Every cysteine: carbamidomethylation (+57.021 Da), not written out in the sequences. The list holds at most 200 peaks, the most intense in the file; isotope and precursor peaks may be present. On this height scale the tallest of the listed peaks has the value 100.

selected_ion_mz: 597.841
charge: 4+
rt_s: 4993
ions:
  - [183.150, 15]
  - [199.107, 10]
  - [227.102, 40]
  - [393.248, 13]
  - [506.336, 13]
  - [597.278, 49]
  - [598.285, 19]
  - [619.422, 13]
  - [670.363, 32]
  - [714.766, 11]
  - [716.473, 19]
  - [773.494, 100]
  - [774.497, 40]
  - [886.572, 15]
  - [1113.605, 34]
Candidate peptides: {"GKETELKVEVPEYLGPLLFVK": "90%"}
Intensity explained: 78% | Backbone bonds with an ion: 8 of 20 | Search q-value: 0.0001 | Residues the ladder does not order: G1-V10, P11-E12, F19-K21
Fragment matches: 393.25 = y3 +FVK | 506.34 = y4 +L | 619.42 = y5 +L | 716.47 = y6 +P | 773.49 = y7 +G | 886.57 = y8 +L | 1113.61 = b10 | 670.36 = b12++ +PE | 199.11 = internal-PE-CO | 227.10 = internal-PE | 774.50 = y7 iso1

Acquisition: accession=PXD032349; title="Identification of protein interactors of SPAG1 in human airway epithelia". Taxonomy: Homo sapiens. Digestion: trypsin. Peptides were fragmented with HCD and the spectra were recorded on Q Exactive HF.